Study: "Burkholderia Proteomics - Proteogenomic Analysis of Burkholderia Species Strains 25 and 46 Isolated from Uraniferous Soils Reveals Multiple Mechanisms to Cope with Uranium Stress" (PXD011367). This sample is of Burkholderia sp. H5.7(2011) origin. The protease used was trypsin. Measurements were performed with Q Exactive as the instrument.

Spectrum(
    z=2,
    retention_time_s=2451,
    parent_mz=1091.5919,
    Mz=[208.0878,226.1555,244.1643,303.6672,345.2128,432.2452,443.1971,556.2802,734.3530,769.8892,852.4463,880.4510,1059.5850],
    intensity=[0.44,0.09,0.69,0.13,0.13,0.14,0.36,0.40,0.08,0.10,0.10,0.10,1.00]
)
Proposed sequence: GRNDIPQVM[+15.9949]NGLGVAIVSTPK
Conf.: 90%
Modified residues: oxidation on M9; Calculated mass: 2181.1576 Da; Backbone bonds with an ion: 7 of 20; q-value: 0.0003
Matched peaks: 226.1555 is y2-H2O; 244.1643 is y2; 345.2128 is y3; 432.2452 is y4; 443.1971 is b4; 556.2802 is b5; 769.8892 is b15^2; 880.4510 is b8; 1059.5850 is p-CH4SO^2